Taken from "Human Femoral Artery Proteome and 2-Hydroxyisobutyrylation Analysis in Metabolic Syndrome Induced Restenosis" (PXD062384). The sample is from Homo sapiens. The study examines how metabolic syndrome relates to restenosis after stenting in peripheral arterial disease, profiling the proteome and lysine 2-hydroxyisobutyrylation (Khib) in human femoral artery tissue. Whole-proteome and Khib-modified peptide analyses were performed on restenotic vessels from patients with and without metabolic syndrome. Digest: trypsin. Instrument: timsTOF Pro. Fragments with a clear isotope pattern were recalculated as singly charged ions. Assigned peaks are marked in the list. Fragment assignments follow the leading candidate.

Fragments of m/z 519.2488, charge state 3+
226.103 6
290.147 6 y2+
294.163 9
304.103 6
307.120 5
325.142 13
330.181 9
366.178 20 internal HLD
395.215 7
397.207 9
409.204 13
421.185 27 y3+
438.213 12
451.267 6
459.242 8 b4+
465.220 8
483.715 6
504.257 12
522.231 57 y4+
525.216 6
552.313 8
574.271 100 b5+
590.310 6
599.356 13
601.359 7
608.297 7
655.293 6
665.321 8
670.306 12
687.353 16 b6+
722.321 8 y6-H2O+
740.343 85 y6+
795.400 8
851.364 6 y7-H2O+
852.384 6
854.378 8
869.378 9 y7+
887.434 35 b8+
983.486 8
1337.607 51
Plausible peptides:
- HAHLDIEAFTMDR (high, 99%)
Modified residues: none | Precursor mass error: -0.2 ppm | Matched intensity: 58% | Backbone bonds with an ion: 8 of 12 | Source protein: Argininosuccinate synthase (ASS1, P00966) | Neutral mass: 1554.725 Da | Specificity: one end was not made by the enzyme | Residues the ladder does not order: H1-L4, D12-R13